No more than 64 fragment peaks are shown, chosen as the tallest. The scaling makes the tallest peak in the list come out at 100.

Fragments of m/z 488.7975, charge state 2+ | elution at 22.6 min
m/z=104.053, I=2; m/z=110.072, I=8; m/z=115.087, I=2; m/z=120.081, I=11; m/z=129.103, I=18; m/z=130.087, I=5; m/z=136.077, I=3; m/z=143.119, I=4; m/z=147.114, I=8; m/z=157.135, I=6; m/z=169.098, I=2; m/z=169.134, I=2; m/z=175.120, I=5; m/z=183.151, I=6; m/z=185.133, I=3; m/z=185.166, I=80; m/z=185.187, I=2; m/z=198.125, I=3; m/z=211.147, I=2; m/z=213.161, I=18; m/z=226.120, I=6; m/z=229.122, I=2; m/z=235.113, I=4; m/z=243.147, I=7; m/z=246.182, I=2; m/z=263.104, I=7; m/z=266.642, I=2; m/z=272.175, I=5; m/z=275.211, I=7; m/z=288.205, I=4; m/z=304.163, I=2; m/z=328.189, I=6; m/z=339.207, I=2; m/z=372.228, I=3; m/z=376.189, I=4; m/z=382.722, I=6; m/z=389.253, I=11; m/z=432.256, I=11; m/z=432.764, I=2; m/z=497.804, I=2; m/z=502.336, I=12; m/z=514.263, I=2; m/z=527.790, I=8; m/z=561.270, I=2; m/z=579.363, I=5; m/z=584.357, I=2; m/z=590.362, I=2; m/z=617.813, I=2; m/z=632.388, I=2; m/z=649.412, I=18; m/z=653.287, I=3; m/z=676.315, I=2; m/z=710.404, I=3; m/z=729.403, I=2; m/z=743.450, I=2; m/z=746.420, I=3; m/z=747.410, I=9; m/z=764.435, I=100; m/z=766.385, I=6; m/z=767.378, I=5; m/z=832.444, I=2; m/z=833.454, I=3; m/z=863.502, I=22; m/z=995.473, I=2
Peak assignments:
imm. F: 120.081
y1-H2O: 129.103
y1-NH3: 130.087
y1: 147.114
a2: 185.166
b2: 213.161
int. NK: 243.147
int. DF: 263.104
y2: 275.211
b3: 328.189
y3-NH3: 372.228
int. DFL: 376.189
y6++: 382.722
y3: 389.253
y7++: 432.256
y4: 502.336
y5: 649.412
y6-H2O: 746.420
y6-NH3: 747.410
y6: 764.435
y7: 863.502
Candidates, best first:
* LVDFLNKK (high)
Modifications: none | Calculated monoisotopic mass: 975.5753 Da | Precursor mass error: +5.2 ppm | Share of listed intensity explained: 72% | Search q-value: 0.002 | Protein: DUF7744 domain-containing protein (SAMN02745219_00714, A0A1M6CPV5) | Protein positions: 363-370 | Measured neutral mass: 975.580 Da | Cleavage: one end was not made by the enzyme | Order taken from the database: none

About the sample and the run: The sample under study is from Desulfofundulus sp. TPOSR. Recorded for this sample: strain: TPOSR (DSM 110707); genome: GCF_011393055.1; material: cells; treatment: lactate (20 mM) as electron donor; time: mid-exponential phase. Digestion enzyme: trypsin. Fragment spectra were generated by HCD and measured on Orbitrap Exploris 480.